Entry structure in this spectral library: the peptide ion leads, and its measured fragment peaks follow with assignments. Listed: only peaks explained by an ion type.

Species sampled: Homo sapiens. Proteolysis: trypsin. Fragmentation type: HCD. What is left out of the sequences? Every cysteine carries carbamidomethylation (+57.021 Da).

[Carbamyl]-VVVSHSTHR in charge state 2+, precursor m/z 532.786
110.072	24	imm. H
112.087	2	imm. R-NH3
115.087	30	a_1
143.082	72	b_1
158.092	2	y_1-NH3
171.149	20	int. VV-CO
175.119	43	y_1
187.108	4	int. VS
199.144	14	int. VV
214.155	8	a_2
225.099	8	int. SH
239.114	2	int. TH
242.150	75	b_2
286.175	4	int. VVS
310.158	5	y_5-H2O 2+
312.178	4	y_2
319.162	14	y_5 2+
341.219	11	b_3
353.675	7	y_6-H2O 2+
354.168	2	y_6-NH3 2+
362.678	28	y_6 2+
403.207	7	y_7-H2O 2+
412.212	31	y_7 2+
413.225	11	y_3
428.252	2	b_4
461.747	28	y_8 2+
483.231	2	y_4-NH3
500.257	38	y_4
524.272	11	p-NH3 2+
547.303	2	b_5-H2O
620.293	7	y_5-NH3
637.317	34	y_5
706.339	9	y_6-H2O
707.329	5	y_6-NH3
724.348	100	y_6
805.411	5	y_7-H2O
806.392	2	y_7-NH3
823.417	63	y_7
922.488	13	y_8
Confidence in the match: high

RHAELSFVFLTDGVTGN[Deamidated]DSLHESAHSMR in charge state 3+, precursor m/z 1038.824
393.191	32	y_3
421.220	13	b_7 2+
470.754	32	b_8 2+
477.714	38	y_8 2+
494.247	11	b_4
530.245	26	y_4
534.257	13	y_9 2+
544.288	42	b_9 2+
577.771	38	y_10 2+
600.829	17	b_10 2+
601.292	13	y_5
635.285	37	y_11 2+
651.354	12	b_11 2+
688.319	61	y_6
721.306	21	y_13 2+
737.378	38	b_13 2+
771.834	50	y_14 2+
817.361	57	y_7
821.371	12	y_15 2+
837.439	11	b_15 2+
841.431	30	b_7
849.877	72	y_16 2+
940.500	81	b_8
954.419	67	y_8
1014.458	12	y_19 2+
1032.830	48	p-H2O 3+
1067.505	17	y_9
1087.568	63	b_9
1149.554	20	b_21 2+
1154.538	27	y_10
1200.651	44	b_10
1214.081	20	b_22 2+
1257.602	13	b_23 2+
1269.562	24	y_11
1301.707	15	b_11
1361.650	13	b_25 2+
1384.586	15	y_12
1416.726	73	b_12
1441.612	67	y_13
1473.752	23	b_13
1542.658	100	y_14
1572.813	31	b_14
1641.729	12	y_15
1698.746	25	y_16
1813.771	22	y_17
1845.912	19	b_17
1914.821	25	y_18
1960.939	20	b_18
2161.048	16	b_20
Confidence in the match: high